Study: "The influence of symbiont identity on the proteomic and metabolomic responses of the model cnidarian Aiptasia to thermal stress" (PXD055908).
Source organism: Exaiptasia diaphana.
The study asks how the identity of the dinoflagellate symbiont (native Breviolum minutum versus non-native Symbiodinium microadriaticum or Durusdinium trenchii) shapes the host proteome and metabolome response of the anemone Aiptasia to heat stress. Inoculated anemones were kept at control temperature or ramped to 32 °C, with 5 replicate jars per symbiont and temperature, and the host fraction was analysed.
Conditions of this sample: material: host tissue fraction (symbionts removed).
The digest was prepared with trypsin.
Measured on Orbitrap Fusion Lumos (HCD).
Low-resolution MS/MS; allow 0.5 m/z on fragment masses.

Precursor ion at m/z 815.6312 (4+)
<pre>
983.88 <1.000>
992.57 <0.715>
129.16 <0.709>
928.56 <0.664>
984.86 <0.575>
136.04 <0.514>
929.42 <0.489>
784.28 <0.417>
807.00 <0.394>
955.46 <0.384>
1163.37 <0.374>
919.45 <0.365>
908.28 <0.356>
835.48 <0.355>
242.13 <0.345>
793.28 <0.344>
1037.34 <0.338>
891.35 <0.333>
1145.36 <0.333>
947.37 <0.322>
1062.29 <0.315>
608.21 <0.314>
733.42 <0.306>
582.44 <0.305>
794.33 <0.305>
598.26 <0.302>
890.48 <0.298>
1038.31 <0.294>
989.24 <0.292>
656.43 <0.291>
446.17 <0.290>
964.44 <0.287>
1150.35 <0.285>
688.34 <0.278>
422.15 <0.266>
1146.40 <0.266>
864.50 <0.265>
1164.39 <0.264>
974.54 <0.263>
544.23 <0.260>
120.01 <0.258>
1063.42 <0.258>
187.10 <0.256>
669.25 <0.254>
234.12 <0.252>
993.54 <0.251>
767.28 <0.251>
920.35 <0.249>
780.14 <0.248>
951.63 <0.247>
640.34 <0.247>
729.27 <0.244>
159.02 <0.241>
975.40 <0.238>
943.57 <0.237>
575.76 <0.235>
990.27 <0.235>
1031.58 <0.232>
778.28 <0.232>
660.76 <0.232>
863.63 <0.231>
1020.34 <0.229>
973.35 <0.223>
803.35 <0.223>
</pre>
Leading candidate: LKNLEADYDTLQENFE[Carbamidomethyl]ELEDGKADM[Oxidation]QK
Assignment confidence: 0.45
Also possible: LKNLEADYDTLQE[Carbamidomethyl]NFEELEDGKADM[Oxidation]QK, probability 0.20; LKNLEADYDTLQENFEE[Carbamidomethyl]LEDGKADM[Oxidation]QK, probability 0.10
Peak annotations for the leading candidate:
<pre>
983.88 <1.000> [none]
992.57 <0.715> [y16++]
129.16 <0.709> [none]
928.56 <0.664> [y15++]
984.86 <0.575> [none]
136.04 <0.514> [immonium Y]
929.42 <0.489> [none]
784.28 <0.417> [b7+]
807.00 <0.394> [y13++]
955.46 <0.384> [none]
1163.37 <0.374> [b10+]
919.45 <0.365> [none]
908.28 <0.356> [y8+]
835.48 <0.355> [none]
242.13 <0.345> [b2+]
793.28 <0.344> [y7+]
1037.34 <0.338> [y9+]
891.35 <0.333> [none]
1145.36 <0.333> [none]
947.37 <0.322> [b8+]
1062.29 <0.315> [b9+]
608.21 <0.314> [y5+]
733.42 <0.306> [y18+++ or y12++]
582.44 <0.305> [b10++]
794.33 <0.305> [none]
598.26 <0.302> [b5+]
890.48 <0.298> [none]
1038.31 <0.294> [none]
989.24 <0.292> [none]
656.43 <0.291> [none]
446.17 <0.290> [none]
964.44 <0.287> [none]
1150.35 <0.285> [y10+]
688.34 <0.278> [none]
422.15 <0.266> [y3+]
1146.40 <0.266> [none]
864.50 <0.265> [none]
1164.39 <0.264> [b10+ isotope]
974.54 <0.263> [none]
544.23 <0.260> [none]
120.01 <0.258> [immonium F]
1063.42 <0.258> [b9+ isotope]
187.10 <0.256> [none]
669.25 <0.254> [b6+]
234.12 <0.252> [none]
993.54 <0.251> [none]
767.28 <0.251> [b13++ or b7-NH3+]
920.35 <0.249> [none]
780.14 <0.248> [none]
951.63 <0.247> [none]
640.34 <0.247> [y11++]
729.27 <0.244> [none]
159.02 <0.241> [none]
975.40 <0.238> [none]
943.57 <0.237> [none]
575.76 <0.235> [y10++]
990.27 <0.235> [none]
1031.58 <0.232> [none]
778.28 <0.232> [none]
660.76 <0.232> [none]
863.63 <0.231> [y14++]
1020.34 <0.229> [y9-NH3+]
973.35 <0.223> [none]
803.35 <0.223> [none]
</pre>